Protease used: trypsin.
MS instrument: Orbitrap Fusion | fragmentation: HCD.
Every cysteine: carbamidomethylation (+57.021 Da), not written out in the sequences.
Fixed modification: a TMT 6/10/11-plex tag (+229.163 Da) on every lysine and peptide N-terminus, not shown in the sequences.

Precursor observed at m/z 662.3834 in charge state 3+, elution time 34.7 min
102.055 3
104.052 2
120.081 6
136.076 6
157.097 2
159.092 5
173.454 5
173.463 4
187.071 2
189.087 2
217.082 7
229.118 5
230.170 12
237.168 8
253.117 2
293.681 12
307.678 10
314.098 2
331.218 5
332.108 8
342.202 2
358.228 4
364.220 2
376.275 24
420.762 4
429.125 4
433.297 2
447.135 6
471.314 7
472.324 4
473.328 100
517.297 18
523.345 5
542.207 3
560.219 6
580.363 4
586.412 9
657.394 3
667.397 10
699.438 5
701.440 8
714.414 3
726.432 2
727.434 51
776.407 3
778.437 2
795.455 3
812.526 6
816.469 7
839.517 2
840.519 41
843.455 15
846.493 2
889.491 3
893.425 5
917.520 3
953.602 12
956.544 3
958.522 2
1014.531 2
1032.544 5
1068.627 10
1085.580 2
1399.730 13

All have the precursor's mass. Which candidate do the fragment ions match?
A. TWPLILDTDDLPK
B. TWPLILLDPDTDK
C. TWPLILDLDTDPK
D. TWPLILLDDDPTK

A, i.e. TWPLILDTDDLPK.

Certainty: confident
Ions assigned: 159.09 = Imm-W, 189.09 = internal-DT-CO, 217.08 = internal-DT, 229.12 = internal-LD, 230.17 = cleaved tag, 237.17 = y(2) 2+, 314.10 = internal-DTD-H2O, 331.22 = b(1), 332.11 = internal-DTD, 342.20 = internal-ILD, 376.28 = y(1), 447.14 = internal-DTDD, 473.33 = y(2), 517.30 = b(2), 586.41 = y(3), 699.44 = a(4), 701.44 = y(4), 727.43 = b(4), 812.53 = a(5), 816.47 = y(5), 840.52 = b(5), 917.52 = y(6), 953.60 = b(6), 1014.53 = y(7)-H2O, 1032.54 = y(7), 1068.63 = b(7), 1399.73 = b(10)